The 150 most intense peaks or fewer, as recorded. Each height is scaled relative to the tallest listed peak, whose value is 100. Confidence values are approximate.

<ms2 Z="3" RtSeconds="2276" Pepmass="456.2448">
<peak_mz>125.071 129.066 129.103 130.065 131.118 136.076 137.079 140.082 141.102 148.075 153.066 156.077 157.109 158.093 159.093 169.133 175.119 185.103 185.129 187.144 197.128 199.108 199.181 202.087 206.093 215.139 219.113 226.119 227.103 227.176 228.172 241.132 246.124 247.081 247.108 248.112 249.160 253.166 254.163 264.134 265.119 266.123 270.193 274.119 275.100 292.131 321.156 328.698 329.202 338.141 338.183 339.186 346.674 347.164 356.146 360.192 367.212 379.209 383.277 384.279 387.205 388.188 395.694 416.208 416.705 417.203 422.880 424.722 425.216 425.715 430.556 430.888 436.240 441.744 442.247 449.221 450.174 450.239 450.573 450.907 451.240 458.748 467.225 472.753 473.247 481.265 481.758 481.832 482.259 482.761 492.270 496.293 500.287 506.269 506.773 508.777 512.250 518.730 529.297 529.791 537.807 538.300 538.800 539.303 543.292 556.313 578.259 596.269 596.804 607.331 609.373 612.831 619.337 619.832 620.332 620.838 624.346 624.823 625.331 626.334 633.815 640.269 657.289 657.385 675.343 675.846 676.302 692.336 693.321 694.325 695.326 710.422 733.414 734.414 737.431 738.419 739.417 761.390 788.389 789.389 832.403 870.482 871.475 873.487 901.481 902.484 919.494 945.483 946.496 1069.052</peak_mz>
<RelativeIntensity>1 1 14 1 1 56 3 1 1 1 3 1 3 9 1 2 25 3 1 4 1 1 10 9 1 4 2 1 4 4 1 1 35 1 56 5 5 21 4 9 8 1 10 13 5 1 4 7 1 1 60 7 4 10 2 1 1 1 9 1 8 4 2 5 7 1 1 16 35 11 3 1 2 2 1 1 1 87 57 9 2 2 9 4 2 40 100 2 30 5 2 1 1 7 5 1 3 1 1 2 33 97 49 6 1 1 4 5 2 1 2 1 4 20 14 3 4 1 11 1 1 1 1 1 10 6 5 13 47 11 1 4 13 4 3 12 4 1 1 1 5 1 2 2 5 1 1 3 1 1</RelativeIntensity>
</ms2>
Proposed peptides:
1) QYLLRPQ(+0.98)EYR - 0.99
Theoretical neutral mass: 1365.7041 Da | Share of listed intensity explained: 68% | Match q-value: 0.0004 | Protein: Gamma-crystallin C (CRYGC, P07315) | Precursor neutral mass: 1365.713 Da | Residues whose order the peaks leave open: none
Interpreted peaks:
- 136.076: imm Y
- 137.079: imm Y isotope
- 157.109: y1-H2O
- 158.093: y1-NH3
- 175.119: y1
- 199.108: internal-PQ(+0.98)-CO
- 199.181: internal-LL-CO
- 227.103: internal-PQ(+0.98)
- 227.176: internal-LL
- 254.163: internal-RP
- 264.134: a2
- 270.193: internal-LR
- 274.119: b2-H2O
- 275.100: b2-NH3
- 292.131: b2
- 321.156: y2-NH3
- 328.698: b5-H2O^2
- 329.202: b5-H2O^2 isotope
- 338.183: y2
- 339.186: y2 isotope
- 347.164: y5^2
- 356.146: internal-PQ(+0.98)E
- 383.277: internal-LLR
- 384.279: internal-LLR isotope
- 387.205: b3-H2O
- 388.188: b3-NH3
- 416.208: y6-H2O^2
- 416.705: y6-NH3^2
- 417.203: y6-NH3^2 isotope
- 425.216: y6^2
- 425.715: y6^2 isotope
- 441.744: b7-H2O^2
- 442.247: b7-H2O^2 isotope
- 450.239: prec-H2O^3
- 450.573: prec-H2O^3 isotope
- 450.907: prec-H2O^3 2nd isotope
- 451.240: prec-H2O^3 3rd isotope
- 467.225: y3
- 472.753: y7-H2O^2
- 473.247: y7-NH3^2
- 481.758: y7^2
- 482.259: y7^2 isotope
- 482.761: y7^2 2nd isotope
- 500.287: b4-H2O
- 506.269: b8-H2O^2
- 506.773: b8-H2O^2 isotope
- 512.250: internal-RPQ(+0.98)E
- 529.297: y8-H2O^2
- 529.791: y8-NH3^2
- 538.300: y8^2
- 538.800: y8^2 isotope
- 539.303: y8^2 2nd isotope
- 578.259: y4-H2O
- 596.269: y4
- 596.804: b9^2
- 619.832: y9^2
- 620.332: y9^2 isotope
- 620.838: y9^2 2nd isotope
- 693.321: y5
- 694.325: y5 isotope
- 695.326: y5 2nd isotope
- 832.403: y6-NH3
- 945.483: y7-NH3

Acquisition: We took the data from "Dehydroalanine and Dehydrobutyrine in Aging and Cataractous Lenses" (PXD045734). Biological source: Homo sapiens. Conditions of this sample: material: lens fiber cells; extract: urea-insoluble fraction; lens region: outer nucleus. The digesting enzyme was trypsin. MS instrument: Q Exactive | fragmentation: HCD.